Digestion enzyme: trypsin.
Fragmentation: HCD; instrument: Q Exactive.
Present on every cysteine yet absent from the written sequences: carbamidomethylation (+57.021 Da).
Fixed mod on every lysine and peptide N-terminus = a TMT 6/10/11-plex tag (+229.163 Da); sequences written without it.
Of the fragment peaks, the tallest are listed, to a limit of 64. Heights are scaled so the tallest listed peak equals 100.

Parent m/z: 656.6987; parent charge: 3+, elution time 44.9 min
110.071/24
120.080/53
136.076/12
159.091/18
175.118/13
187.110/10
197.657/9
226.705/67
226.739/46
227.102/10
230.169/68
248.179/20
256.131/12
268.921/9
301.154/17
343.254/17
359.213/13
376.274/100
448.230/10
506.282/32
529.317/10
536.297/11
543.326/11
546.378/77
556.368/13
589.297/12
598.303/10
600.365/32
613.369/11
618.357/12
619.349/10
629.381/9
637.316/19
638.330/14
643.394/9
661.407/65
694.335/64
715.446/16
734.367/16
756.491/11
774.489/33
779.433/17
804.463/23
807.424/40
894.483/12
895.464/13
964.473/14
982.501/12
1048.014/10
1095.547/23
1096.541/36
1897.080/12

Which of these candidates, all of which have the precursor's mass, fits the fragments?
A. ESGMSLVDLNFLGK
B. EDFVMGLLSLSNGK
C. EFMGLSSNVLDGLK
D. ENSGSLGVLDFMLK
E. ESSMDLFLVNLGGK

Chosen: C (EFMGLSSNVLDGLK). Totals of matched b and y ions: 3 for A, 2 for B, 10 for C, 2 for D and 2 for E.

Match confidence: 99%
Marked peaks: 120.080 Imm-F, 230.169 intact tag, 301.154 internal-SNV, 359.213 b1, 376.274 y1, 506.282 b2, 529.317 y8-NH3 2+, 546.378 y3, 629.381 y10-NH3 2+, 637.316 b3, 638.330 b3 isotope, 643.394 y4-H2O, 661.407 y4, 694.335 b4, 756.491 y5-H2O, 774.489 y5, 779.433 a5, 807.424 b5, 1095.547 b8